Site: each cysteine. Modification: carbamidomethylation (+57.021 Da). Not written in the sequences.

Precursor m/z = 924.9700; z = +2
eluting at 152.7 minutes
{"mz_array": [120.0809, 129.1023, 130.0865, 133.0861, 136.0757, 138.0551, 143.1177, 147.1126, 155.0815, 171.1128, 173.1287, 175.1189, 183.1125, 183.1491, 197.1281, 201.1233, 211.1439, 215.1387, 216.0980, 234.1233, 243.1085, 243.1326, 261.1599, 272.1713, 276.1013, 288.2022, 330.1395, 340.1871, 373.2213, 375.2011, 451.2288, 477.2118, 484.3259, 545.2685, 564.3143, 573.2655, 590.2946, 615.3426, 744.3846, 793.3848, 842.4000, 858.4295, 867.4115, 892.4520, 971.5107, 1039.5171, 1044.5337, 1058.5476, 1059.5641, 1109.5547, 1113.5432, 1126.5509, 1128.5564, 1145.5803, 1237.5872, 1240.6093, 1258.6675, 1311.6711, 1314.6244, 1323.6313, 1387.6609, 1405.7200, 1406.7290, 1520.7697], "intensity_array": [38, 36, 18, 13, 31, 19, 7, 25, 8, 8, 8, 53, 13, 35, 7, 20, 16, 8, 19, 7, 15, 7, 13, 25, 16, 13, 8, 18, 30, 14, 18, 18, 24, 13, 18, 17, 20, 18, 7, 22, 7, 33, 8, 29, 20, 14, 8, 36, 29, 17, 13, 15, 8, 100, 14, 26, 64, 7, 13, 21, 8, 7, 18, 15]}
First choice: ISQNFLSSINEEITPR at M+1 0.60 / ISQN[Deamidated]FLSSINEEITPR 0.25
From protein: Breakpoint cluster region protein (BCR, P11274)
Protein positions: 680-695
Annotation, assuming the first: 1145.5803 -> y10; 1258.6675 -> y11; 175.1189 -> y1; 120.0809 -> F immonium; 1058.5476 -> y9; 858.4295 -> y7; 373.2213 -> y3; 272.1713 -> y2; 201.1233 -> b2; 971.5107 -> y8; 590.2946 -> b5; 216.0980 -> int(SQ); 1406.7290 -> y12 iso1; 615.3426 -> y5; 477.2118 -> int(SQNF); 573.2655 -> b5-NH3; 243.1085 -> int(QN); 375.2011 -> int(NFL); 183.1125 -> b2-H2O; 261.1599 -> int(FL); 173.1287 -> a2; 330.1395 -> int(SQN); 215.1387 -> int(IT); 1128.5564 -> y10-NH3; 197.1281 -> int(IT-H2O); 243.1326 -> int(EI); 1405.7200 -> y12; 744.3846 -> y6

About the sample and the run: Origin (species): Homo sapiens. The sample: run type: fraction series; strain: HEK293; material: cells; dose: 250 µg peptide; fraction: 03. The digest was prepared with trypsin. Fragmentation was done with HCD.